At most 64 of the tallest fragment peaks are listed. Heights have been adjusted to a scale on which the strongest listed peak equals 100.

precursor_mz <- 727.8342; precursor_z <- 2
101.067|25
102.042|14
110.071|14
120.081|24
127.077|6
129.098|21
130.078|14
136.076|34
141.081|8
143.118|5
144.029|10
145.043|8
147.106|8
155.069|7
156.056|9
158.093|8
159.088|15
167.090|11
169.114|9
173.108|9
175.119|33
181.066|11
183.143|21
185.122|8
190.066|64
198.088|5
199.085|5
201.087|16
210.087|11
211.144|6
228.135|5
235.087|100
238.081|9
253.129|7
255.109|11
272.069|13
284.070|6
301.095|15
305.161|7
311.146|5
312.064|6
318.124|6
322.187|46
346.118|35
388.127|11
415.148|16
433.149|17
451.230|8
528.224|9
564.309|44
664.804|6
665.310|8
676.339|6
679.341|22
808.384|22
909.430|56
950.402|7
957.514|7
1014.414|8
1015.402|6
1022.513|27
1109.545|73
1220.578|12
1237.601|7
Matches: {"[+57.0215]-C[+57.0215]QSLTEDLEFR": "fairly confident, 90%"}
Molecular formula: C60H95N17O23S
Mass error: +2.1 ppm
Explained intensity: 48%
Backbone bonds with an ion: 10 of 10
Protein's organism: Homo sapiens
Stretches of unproven order: none
Peak assignments: {"y9": 1109.55, "a1": 190.07, "y7": 909.43, "y2": 322.19, "y4": 564.31, "b2": 346.12, "y1": 175.12, "y8": 1022.51, "immonium F": 120.08, "y5": 679.34, "y6": 808.38, "b3": 433.15, "y10-NH3": 1220.58, "b4-H2O": 528.22, "y1-NH3": 158.09, "y3": 451.23, "y10": 1237.60, "y2-NH3": 305.16, "a2": 318.12}

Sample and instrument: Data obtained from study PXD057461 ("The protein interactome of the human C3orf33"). The analysed material came from Homo sapiens. Conditions of this sample: strain: U2OS; material: cells; genotype: stable expression of 3xFlag-tagged C3orf33; treatment: anti-Flag affinity purification; medium: DMEM high glucose with 10% FBS; extract: anti-Flag bead eluate (3xFlag peptide competition). Protein cleavage by trypsin. Instrument = Q Exactive.